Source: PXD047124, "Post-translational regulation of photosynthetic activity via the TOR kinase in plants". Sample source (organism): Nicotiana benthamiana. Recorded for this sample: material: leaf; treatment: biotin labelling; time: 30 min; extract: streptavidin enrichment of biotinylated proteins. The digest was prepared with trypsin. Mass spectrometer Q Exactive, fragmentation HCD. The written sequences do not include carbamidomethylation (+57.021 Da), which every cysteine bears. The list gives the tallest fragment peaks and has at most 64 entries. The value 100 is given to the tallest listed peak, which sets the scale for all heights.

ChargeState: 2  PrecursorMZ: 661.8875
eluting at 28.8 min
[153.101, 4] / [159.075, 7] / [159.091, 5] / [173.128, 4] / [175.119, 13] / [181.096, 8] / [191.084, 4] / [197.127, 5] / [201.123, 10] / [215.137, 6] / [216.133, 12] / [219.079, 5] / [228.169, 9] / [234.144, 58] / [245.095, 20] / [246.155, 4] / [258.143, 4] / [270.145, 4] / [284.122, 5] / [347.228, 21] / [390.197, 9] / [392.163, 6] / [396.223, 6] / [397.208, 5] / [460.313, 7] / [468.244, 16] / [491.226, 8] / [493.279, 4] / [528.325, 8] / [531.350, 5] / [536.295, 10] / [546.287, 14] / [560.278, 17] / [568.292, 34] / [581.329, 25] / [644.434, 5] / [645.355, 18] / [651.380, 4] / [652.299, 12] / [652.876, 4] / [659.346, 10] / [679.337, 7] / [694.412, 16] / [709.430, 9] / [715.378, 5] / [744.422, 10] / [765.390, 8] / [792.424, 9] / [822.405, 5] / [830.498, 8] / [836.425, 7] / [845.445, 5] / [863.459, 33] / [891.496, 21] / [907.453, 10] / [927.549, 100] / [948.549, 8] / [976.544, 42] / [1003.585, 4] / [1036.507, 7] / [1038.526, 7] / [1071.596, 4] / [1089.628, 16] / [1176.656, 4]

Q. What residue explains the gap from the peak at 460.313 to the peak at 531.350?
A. Gap 71.037: alanine (A), residue mass 71.037.

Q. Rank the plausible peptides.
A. (pyro)-QGVKPGELAIISK (99%)

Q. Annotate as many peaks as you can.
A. 234.14 is y2 | 347.23 is y3 | 460.31 is y4 | 531.35 is y5 | 644.43 is y6 | 830.50 is y8 | 927.55 is y9 | 528.33 is y10²⁺ | 396.22 is b4 | 493.28 is b5 | 679.34 is b7 | 792.42 is b8 | 863.46 is b9 | 976.54 is b10 | 1089.63 is b11 | 1176.66 is b12 | 216.13 is y2-H2O | 845.45 is b9-H2O | 948.55 is a10 | 652.88 is precursor-H2O²⁺ | 173.13 is int(IS-CO) | 201.12 is int(IS) | 228.17 is int(VK) | 284.12 is int(PGE) | 397.21 is int(PGEL) | 468.24 is int(PGELA) | 581.33 is int(PGELAI)